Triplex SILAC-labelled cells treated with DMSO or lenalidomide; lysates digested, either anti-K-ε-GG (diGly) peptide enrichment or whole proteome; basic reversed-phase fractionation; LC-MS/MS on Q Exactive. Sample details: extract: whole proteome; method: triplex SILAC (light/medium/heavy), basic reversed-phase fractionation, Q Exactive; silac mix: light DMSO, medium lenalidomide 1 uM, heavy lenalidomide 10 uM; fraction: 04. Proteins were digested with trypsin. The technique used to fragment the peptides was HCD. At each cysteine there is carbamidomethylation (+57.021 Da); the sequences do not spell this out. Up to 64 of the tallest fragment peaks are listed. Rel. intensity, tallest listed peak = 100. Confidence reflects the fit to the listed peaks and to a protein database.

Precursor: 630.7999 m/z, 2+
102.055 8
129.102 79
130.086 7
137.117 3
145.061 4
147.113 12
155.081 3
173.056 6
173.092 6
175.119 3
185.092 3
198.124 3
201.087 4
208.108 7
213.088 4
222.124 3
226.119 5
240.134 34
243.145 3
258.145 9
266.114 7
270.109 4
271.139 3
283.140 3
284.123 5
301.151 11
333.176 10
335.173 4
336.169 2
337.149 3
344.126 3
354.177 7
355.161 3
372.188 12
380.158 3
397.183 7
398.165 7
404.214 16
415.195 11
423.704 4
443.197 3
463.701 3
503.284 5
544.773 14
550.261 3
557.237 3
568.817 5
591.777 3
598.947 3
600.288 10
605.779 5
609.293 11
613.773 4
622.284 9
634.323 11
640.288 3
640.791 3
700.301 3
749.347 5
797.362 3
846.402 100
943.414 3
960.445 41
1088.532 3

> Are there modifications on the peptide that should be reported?
Yes, the peptide bears carbamylation on the N-terminus.

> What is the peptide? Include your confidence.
{"(+43.01)-EKNPDMVAGEK": "99%"}

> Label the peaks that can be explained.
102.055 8 imm E
129.102 79 y1-18
130.086 7 y1-17
137.117 3 ?
145.061 4 a1
147.113 12 y1
155.081 3 ?
173.056 6 b1
173.092 6 ?
175.119 3 ?
185.092 3 internal PD-28
198.124 3 ?
201.087 4 ?
208.108 7 ?
213.088 4 internal PD
222.124 3 ?
226.119 5 ?
240.134 34 ?
243.145 3 internal KN
258.145 9 y2-18
266.114 7 ?
270.109 4 ?
271.139 3 ?
283.140 3 b2-18
284.123 5 b2-17
301.151 11 b2
333.176 10 y3
335.173 4 ?
336.169 2 ?
337.149 3 ?
344.126 3 internal PDM
354.177 7 ?
355.161 3 ?
372.188 12 ?
380.158 3 ?
397.183 7 b3-18
398.165 7 b3-17
404.214 16 y4
415.195 11 b3
423.704 4 y8^2
443.197 3 internal PDMV
463.701 3 ?
503.284 5 y5
544.773 14 y10^2
550.261 3 ?
557.237 3 ?
568.817 5 ?
591.777 3 ?
598.947 3 ?
600.288 10 ?
605.779 5 ?
609.293 11 ?
613.773 4 ?
622.284 9 prec-17^2
634.323 11 y6
640.288 3 ?
640.791 3 ?
700.301 3 ?
749.347 5 y7
797.362 3 ?
846.402 100 y8
943.414 3 y9-17
960.445 41 y9
1088.532 3 y10

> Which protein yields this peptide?
Eukaryotic translation initiation factor 2 subunit 2 (EIF2S2, P20042), residues 189 to 199.

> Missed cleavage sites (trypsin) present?
missed=1; after K2.

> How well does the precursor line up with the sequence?
Calculated m/z 630.7981 implies an error of +2.9 ppm.